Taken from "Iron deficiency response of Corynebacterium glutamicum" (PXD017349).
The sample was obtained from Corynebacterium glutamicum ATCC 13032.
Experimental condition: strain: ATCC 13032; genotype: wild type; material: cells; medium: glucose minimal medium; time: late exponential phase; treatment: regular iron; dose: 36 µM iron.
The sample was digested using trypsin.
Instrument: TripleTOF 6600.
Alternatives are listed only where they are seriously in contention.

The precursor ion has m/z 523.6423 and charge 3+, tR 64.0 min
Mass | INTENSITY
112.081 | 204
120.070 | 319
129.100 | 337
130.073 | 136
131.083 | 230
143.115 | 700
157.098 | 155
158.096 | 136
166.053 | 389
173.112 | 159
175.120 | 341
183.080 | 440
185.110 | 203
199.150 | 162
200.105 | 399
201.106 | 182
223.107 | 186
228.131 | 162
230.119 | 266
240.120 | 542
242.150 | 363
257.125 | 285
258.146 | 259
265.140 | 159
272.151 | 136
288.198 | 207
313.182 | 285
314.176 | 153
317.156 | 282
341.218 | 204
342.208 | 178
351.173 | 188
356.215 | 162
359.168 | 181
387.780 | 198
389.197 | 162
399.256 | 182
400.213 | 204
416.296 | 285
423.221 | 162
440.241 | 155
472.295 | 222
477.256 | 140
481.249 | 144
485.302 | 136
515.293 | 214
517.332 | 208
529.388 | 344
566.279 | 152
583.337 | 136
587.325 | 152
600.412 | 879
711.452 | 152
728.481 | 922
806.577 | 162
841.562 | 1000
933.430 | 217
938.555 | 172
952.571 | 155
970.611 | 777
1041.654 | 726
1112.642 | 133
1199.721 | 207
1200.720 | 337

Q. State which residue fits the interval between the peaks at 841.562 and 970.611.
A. The spacing of 129.049 matches glutamate (E), whose residue mass is 129.043.

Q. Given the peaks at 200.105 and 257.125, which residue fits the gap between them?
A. The spacing comes out at 57.020. That corresponds to glycine (G), residue mass 57.021.

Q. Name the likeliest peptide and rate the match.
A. AQGISAAELQALKLR
Confidence: 99%

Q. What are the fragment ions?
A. y7+ = 841.562; y6+ = 728.481; y5+ = 600.412; y8+ = 970.611; y9+ = 1041.654; b2-NH3+ = 183.080; b2+ = 200.105; y4+ = 529.388; y1+ = 175.120; b3+ = 257.125; y3+ = 416.296; GIS internal = 258.146; y2+ = 288.198; y11+ = 1199.721; y6-NH3+ = 711.452; y1-NH3+ = 158.096

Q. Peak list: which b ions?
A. b2 and b3.

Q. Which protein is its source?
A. Uncharacterized protein (Cgl2620, Q8NMF6), residues 12 to 26.

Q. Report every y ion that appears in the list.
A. y1, y2, y3, y4, y5, y6, y7, y8, y9 and y11.